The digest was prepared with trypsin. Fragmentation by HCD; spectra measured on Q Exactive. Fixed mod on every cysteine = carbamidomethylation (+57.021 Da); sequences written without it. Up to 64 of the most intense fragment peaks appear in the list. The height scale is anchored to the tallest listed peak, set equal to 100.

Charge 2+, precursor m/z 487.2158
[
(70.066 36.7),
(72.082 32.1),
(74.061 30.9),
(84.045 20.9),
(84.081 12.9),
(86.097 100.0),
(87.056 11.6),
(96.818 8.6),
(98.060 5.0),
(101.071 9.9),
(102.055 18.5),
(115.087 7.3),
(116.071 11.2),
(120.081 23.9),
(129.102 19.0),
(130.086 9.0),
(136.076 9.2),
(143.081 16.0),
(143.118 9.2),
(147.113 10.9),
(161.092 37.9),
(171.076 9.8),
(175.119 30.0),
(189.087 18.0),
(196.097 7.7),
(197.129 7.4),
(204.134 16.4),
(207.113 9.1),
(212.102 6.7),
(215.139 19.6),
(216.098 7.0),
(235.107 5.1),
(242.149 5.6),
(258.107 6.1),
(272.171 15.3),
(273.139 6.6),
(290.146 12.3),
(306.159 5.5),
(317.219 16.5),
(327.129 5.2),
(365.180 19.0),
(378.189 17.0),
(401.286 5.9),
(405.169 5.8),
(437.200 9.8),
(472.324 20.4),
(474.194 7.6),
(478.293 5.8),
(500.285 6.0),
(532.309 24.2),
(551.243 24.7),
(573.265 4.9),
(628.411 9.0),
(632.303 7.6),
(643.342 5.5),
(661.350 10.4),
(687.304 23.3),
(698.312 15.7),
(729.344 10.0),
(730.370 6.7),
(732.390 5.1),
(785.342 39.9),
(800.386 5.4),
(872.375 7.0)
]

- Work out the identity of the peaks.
  y1 = 175.12; y2 = 306.16; y3 = 437.20; y4 = 551.24; y5 = 698.31; y6 = 785.34; y7 = 872.38; b2 = 189.09; b2-H2O = 171.08; b3-H2O = 258.11; a1 = 74.06; a2 = 161.09; immonium N = 87.06; immonium F = 120.08

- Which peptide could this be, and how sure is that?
  TSSFNMMR
Confidence: almost certain, 99%
Runners-up: none in contention

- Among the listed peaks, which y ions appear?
  y1, y2, y3, y4, y5, y6 and y7.